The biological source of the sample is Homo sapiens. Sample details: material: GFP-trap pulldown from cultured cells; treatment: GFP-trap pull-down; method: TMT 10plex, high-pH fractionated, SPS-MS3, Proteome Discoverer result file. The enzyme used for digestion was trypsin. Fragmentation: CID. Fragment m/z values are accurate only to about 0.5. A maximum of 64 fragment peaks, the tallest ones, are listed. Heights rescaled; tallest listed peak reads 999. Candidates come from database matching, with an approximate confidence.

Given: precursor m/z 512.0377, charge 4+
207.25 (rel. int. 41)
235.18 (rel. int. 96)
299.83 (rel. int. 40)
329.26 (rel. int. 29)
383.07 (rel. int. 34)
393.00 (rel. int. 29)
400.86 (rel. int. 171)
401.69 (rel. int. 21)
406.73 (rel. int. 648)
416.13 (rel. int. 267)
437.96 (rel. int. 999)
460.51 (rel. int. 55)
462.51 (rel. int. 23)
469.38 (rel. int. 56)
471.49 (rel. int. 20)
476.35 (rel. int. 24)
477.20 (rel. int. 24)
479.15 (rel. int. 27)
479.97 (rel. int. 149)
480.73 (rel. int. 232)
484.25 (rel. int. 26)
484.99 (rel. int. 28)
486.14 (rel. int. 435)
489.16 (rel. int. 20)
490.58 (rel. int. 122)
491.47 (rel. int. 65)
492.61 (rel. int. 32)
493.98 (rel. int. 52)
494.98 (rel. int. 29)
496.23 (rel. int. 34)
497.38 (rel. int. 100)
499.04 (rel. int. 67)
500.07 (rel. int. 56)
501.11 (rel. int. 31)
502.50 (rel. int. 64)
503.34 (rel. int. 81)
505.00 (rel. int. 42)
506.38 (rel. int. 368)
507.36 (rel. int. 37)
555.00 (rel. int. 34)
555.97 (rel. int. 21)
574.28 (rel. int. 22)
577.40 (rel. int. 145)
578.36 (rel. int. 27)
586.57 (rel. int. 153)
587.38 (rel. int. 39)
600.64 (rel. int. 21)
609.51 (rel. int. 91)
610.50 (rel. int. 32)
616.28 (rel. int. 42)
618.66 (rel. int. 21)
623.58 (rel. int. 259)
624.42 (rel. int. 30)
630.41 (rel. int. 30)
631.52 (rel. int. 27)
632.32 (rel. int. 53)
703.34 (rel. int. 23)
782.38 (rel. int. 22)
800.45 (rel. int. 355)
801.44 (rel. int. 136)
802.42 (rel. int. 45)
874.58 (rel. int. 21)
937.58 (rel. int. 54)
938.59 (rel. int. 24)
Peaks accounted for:
| m/z | ion |
|---|---|
| 616.28 | y6 |
| 703.34 | y7 +S |
| 800.45 | y8 +P |
| 400.86 | y8++ |
| 937.58 | y9 +H |
| 469.38 | y9++ |
| 586.57 | y11++ +HP |
| 874.58 | b4 |
| 437.96 | b4++ |
| 506.38 | b5++ +H |
| 623.58 | b7++ +PH |
| 416.13 | b7+++ |
| 577.40 | y11-H2O++ |
| 497.38 | y5-H2O or b5-H2O++ |
| 801.44 | y8 isotope |
| 938.59 | y9 isotope |
Likeliest peptide: (tmt)-K(tmt)ATDHPHPSTPATAR, probability 99%
Chemical formula: C83[13C]8H147N25[15N]2O26
Calculated mass: 2044.1220 Da
Explained intensity: 50%
Protein: Citron Rho-interacting kinase (CIT, O14578)
Residues: 1297-1311
Organism: Homo sapiens
Observed mass: 2044.122 Da